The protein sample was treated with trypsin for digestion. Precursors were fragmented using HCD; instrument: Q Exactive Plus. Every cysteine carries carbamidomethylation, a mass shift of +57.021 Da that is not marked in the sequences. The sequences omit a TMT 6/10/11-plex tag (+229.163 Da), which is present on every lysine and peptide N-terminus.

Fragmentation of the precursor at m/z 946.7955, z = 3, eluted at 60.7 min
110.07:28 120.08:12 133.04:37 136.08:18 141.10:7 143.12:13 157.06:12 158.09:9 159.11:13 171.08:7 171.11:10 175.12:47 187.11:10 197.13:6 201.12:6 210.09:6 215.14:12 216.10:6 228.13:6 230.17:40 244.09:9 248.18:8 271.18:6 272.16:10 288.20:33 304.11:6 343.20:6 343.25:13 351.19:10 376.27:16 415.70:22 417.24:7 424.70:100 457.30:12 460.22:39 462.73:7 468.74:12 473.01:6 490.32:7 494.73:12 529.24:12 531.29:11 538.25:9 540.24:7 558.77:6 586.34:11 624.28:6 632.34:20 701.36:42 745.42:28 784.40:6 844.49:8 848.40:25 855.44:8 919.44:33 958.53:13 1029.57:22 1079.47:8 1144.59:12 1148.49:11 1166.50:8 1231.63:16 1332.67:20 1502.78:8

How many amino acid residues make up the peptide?
24 amino acid residues.

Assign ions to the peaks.
C(cam) immonium = 133.04; internal-VA-CO = 143.12; y1-NH3 = 158.09; internal-SV-CO = 159.11; internal-VA = 171.11; y1 = 175.12; internal-SV = 187.11; internal-IT-H2O = 197.13; internal-IT = 215.14; internal-TN = 216.10; internal-VAG = 228.13; intact tag = 230.17; internal-NE = 244.09; y2-NH3 = 271.18; internal-GIT = 272.16; y2 = 288.20; internal-TSD = 304.11; internal-AGIT = 343.20; b1 = 343.25; y3 = 417.24; b2 = 457.30; y4 = 531.29; b3 = 586.34; y5 = 632.34; b4 = 701.36; y6 = 745.42; b5-CH4SO = 784.40; y7 = 844.49; b5 = 848.40; b6-CH4SO = 855.44; b6 = 919.44; y8 = 958.53; y9 = 1029.57; b7 = 1079.47; y10 = 1144.59; b8-H2O = 1148.49; b8 = 1166.50; y11 = 1231.63; y12 = 1332.67; y14 = 1502.78

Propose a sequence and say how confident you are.
LNEDM[+15.9949]ACSVAGITSDANVLTNELR 0.99